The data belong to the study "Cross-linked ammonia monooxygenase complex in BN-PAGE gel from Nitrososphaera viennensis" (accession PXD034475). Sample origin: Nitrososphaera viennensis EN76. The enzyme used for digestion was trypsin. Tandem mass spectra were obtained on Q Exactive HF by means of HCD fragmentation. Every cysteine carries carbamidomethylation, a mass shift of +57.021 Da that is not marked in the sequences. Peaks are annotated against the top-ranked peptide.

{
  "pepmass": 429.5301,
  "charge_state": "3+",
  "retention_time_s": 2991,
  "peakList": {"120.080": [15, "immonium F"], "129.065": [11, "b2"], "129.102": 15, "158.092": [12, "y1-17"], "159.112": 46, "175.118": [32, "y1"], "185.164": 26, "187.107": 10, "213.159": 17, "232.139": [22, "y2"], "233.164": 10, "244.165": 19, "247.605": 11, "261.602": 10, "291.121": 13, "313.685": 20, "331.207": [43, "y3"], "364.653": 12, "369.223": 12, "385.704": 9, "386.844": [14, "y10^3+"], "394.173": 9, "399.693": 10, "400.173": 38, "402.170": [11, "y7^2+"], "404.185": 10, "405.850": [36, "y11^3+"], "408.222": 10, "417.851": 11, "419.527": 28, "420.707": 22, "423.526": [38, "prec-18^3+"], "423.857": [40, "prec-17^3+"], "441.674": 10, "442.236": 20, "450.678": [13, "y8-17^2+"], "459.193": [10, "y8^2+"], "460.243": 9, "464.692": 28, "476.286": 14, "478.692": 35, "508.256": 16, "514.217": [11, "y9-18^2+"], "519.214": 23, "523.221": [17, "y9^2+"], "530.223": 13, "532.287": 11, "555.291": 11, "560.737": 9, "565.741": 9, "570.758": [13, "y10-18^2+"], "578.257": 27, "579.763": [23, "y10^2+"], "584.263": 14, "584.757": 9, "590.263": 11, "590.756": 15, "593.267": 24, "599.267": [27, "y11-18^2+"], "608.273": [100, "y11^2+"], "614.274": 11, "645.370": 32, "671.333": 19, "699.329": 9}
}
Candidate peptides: {"AGLQNSAFEVGR with a calcium ion in place of two protons (+37.947 Da) (unlocalised)": "90%"}
Protein: Putative 2-alkenal reductase (NVIE_011300, A0A060HP70); Precursor neutral mass: 1285.568 Da